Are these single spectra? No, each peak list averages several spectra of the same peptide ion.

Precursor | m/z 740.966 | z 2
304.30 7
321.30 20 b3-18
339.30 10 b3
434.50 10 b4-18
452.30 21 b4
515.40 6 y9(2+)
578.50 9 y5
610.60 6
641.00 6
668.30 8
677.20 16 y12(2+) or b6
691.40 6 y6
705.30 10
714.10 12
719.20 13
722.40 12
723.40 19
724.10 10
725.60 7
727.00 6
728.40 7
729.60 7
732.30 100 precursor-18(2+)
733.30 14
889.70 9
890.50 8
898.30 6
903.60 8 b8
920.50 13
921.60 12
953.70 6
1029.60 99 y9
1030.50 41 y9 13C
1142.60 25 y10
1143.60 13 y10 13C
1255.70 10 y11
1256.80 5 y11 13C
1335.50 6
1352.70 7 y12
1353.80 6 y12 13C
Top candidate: KPLLPQILFGNIK
Est. probability: 99%
Mods: none; Molecular formula: C72H121N17O16; Monoisotopic mass: 1479.9177 Da; Matched intensity: 67%; Backbone bonds with an ion: 6 of 12; Protein's organism: Schizosaccharomyces pombe; Order not fixed by the main ion series: P5-I7, F9-K13

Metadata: Biological source: Schizosaccharomyces pombe. The method of fragmentation was CID. Fragments were measured at unit resolution, so match them within 0.5 m/z.